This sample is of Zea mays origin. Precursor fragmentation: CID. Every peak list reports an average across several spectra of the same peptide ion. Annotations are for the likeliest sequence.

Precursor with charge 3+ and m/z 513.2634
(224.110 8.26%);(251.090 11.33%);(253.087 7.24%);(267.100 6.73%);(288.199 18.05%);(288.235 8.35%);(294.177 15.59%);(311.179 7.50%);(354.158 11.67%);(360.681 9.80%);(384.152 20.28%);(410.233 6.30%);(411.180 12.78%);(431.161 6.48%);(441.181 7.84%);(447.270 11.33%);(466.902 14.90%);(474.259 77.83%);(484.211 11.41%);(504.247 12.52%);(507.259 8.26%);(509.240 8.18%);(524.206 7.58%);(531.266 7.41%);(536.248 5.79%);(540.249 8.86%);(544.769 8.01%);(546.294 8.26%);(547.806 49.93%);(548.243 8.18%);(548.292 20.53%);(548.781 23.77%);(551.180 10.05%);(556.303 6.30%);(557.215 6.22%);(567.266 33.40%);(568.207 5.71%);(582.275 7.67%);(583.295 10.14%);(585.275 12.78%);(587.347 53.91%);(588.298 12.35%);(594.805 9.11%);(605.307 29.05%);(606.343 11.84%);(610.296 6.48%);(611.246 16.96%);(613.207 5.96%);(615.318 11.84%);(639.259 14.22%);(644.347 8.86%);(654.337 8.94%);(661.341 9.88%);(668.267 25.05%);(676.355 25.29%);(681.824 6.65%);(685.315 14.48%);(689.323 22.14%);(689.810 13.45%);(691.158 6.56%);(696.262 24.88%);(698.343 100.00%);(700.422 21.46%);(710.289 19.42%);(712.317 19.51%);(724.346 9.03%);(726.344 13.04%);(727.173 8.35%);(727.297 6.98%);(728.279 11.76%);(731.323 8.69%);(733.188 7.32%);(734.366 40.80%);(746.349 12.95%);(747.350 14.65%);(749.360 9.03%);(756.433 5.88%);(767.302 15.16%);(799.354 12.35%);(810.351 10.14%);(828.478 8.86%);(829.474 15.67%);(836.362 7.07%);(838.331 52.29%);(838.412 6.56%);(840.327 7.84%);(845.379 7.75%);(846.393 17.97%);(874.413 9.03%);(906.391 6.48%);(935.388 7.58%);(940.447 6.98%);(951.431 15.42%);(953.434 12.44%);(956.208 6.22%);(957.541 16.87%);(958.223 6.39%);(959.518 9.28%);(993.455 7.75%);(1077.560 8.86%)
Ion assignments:
mz,ion
288.199,y2 +IR
474.259,y4 +GE
587.347,y5 +L
294.177,y5++
700.422,y6 +L
828.478,y7 +Q
957.541,y8 +E
547.806,y9++ +H
605.307,y10++ +D
698.343,y11++ +W
710.289,b6
838.331,b7 +Q
951.431,b8 +L
1077.560,y9-NH3
689.323,y11-H2O++
689.810,y11-NH3++
810.351,a7
507.259,precursor-H2O+++
568.207,int. WDHE
Leading candidate: AAWDHEQLLGEIR [99%]
Mods: none | Share of listed intensity explained: 37% | Bond coverage: 9 of 12